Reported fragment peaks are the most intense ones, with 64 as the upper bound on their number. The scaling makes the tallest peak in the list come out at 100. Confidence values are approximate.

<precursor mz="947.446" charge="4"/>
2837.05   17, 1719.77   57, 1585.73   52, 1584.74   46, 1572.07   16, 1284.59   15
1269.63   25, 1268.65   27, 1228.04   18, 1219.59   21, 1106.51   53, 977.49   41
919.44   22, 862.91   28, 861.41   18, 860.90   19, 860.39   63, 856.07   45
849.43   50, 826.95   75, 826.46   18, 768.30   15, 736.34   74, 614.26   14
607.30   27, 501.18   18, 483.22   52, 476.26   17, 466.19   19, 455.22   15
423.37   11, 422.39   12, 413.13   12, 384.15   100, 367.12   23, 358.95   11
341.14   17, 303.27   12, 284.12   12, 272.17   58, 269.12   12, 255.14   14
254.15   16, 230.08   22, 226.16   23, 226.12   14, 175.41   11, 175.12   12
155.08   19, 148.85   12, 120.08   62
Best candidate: DNPGVPGNAGPPSHIIGDEEIPENC[Carbamidomethyl]LEQLEMGFPR via the M+1 peak
Confidence: high
Other candidates: nothing close
Mods: carbamidomethylation on C25 | Molecular formula: C162H249N45O56S2 | Intensity explained: 59%
Annotated peaks:
2837.05   17 (unknown), 1719.77   57 (y14), 1585.73   52 (unknown), 1584.74   46 (unknown), 1572.07   16 (unknown), 1284.59   15 (unknown)
1269.63   25 (unknown), 1268.65   27 (unknown), 1228.04   18 (unknown), 1219.59   21 (unknown), 1106.51   53 (y9), 977.49   41 (y8)
919.44   22 (unknown), 862.91   28 (unknown), 861.41   18 (unknown), 860.90   19 (unknown), 860.39   63 (y14^2), 856.07   45 (unknown)
849.43   50 (y7), 826.95   75 (unknown), 826.46   18 (unknown), 768.30   15 (unknown), 736.34   74 (y6), 614.26   14 (int PENC[Carbamidomethyl]L)
607.30   27 (y5), 501.18   18 (int PENC[Carbamidomethyl]), 483.22   52 (b5), 476.26   17 (y4), 466.19   19 (b5-NH3), 455.22   15 (a5)
423.37   11 (unknown), 422.39   12 (unknown), 413.13   12 (unknown), 384.15   100 (b4), 367.12   23 (b4-NH3), 358.95   11 (unknown)
341.14   17 (int PEN), 303.27   12 (unknown), 284.12   12 (unknown), 272.17   58 (y2), 269.12   12 (int NPG), 255.14   14 (y2-NH3)
254.15   16 (int PGV), 230.08   22 (b2), 226.16   23 (unknown), 226.12   14 (int AGP), 175.41   11 (unknown), 175.12   12 (y1)
155.08   19 (int PG), 148.85   12 (unknown), 120.08   62 (immonium F)

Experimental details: The origin of the sample is Homo sapiens. The digestion used trypsin. The technique used to fragment the peptides was HCD.